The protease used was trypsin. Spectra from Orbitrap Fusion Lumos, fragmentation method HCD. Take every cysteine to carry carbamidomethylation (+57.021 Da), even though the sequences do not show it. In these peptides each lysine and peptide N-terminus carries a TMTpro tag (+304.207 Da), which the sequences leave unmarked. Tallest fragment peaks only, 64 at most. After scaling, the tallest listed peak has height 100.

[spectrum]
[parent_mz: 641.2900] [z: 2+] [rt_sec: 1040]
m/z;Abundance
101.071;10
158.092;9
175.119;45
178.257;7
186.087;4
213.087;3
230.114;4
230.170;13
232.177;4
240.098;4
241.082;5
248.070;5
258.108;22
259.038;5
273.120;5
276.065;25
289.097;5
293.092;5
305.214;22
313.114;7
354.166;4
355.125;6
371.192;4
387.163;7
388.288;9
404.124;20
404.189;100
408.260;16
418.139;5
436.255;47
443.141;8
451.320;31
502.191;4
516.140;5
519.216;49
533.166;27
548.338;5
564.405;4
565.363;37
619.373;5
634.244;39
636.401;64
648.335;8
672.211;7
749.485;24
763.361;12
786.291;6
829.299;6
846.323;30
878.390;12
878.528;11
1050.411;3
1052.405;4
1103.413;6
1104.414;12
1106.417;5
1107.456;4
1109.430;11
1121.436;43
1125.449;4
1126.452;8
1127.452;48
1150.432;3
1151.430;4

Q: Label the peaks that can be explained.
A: 175.119 is y1 +R; 404.189 is y4 +GGD; 519.216 is y5 +D; 634.244 is y6 +D; 846.323 is y8 +PD; 436.255 is b1 +M; 648.335 is b3 +PD; 763.361 is b4 +D; 878.390 is b5 +D; 1107.456 is b8 +GGD; 158.092 is y1-NH3; 273.120 is y2-NH3; 387.163 is y4-NH3; 502.191 is y5-NH3; 829.299 is y8-NH3; 408.260 is a1; 213.087 is internal-PD; 443.141 is internal-PDDD; 305.214 is tag ion

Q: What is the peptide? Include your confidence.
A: MPDDDGGDR
Assignment confidence: almost certain

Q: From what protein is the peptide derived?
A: Titin (Ttn, A2ASS6), residues 17723 to 17731.

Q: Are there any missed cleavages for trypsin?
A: Count: 0.

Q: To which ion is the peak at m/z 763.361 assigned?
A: The ion b4 gives the peak at m/z 763.361; it corresponds to the first 4 residues (MPDD), charge 1+.

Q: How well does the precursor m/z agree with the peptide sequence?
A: The theoretical value, m/z 641.2887, yields a relative error of +2.1 ppm.